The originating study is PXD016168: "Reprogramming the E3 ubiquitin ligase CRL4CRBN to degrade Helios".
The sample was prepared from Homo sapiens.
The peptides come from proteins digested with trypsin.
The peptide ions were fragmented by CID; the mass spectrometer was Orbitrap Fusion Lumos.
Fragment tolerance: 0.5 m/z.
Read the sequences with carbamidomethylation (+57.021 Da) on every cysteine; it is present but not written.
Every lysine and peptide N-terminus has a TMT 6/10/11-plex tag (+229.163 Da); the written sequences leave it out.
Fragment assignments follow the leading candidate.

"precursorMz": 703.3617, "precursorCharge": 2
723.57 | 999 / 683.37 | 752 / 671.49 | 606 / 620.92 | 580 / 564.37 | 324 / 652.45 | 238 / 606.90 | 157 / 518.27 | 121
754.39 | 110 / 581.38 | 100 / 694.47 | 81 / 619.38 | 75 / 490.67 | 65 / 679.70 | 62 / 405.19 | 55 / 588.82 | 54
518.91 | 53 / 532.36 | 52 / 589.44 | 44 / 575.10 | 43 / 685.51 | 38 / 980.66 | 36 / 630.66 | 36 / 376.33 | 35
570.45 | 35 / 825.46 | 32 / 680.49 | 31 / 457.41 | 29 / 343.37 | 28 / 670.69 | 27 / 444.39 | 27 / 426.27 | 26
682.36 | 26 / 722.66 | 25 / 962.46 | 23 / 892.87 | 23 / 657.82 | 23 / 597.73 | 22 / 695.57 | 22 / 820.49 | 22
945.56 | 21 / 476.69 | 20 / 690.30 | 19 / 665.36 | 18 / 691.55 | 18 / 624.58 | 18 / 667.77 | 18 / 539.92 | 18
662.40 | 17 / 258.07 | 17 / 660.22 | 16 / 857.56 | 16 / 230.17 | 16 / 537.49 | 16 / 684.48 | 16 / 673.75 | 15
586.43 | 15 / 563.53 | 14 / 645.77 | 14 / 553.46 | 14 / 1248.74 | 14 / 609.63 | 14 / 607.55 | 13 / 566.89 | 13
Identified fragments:
723.57	b5
683.37	y5
620.92	b9^2
564.37	b8^2
652.45	b4
754.39	y6
581.38	b3
694.47	precursor-H2O^2
532.36	y9^2
980.66	b7
825.46	y7
343.37	b1
444.39	b2
962.46	y8
820.49	b6
684.48	y5 iso1
553.46	a3
Best hit: LTHAAPCM(ox)LF, secure, 99%
Protein match: Glutaredoxin-3 (GLRX3, O76003) | Protein positions: 140-149 | Neutral mass: 1404.709 Da | Termini: one end was not made by the enzyme